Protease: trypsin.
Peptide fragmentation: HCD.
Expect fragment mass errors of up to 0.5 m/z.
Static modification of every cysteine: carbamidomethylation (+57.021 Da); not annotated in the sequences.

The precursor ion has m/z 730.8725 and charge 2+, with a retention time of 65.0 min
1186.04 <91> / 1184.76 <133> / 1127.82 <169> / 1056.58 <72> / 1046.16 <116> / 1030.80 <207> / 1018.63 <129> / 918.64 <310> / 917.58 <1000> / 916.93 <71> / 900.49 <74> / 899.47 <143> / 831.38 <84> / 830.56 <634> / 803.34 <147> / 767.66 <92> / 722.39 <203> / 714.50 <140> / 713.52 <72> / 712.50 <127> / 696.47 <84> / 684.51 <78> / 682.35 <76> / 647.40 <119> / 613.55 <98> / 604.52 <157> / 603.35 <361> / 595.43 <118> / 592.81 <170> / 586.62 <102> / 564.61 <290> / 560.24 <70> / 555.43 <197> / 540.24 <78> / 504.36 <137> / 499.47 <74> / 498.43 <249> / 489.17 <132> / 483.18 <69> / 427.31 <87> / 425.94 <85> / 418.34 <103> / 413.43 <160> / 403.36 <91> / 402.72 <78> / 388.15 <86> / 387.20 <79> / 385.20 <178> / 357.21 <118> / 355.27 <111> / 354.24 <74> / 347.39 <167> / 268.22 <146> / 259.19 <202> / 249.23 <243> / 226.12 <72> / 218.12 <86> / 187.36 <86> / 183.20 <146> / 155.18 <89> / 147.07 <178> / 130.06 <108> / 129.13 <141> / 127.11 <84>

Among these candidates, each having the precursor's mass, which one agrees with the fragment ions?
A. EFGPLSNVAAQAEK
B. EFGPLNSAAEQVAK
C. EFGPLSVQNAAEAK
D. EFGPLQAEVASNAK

C, i.e. EFGPLSVQNAAEAK.

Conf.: 0.99
Matched peaks: y1-H2O = 129.13, y1 = 147.07, y2 = 218.12, a2 = 249.23, b2-H2O = 259.19, y3 = 347.39, a4 = 403.36, b4-H2O = 413.43, y4 = 418.34, y5 = 489.17, y11++ = 564.61, y6 = 603.35, y6 13C = 604.52, b6-H2O = 613.55, b7-H2O = 712.50, y7-NH3 = 714.50, y8 = 830.56, y8 13C = 831.38, y9-H2O = 899.47, y9 = 917.58, y9 13C = 918.64, y10 = 1030.80, y11 = 1127.82, y12 = 1184.76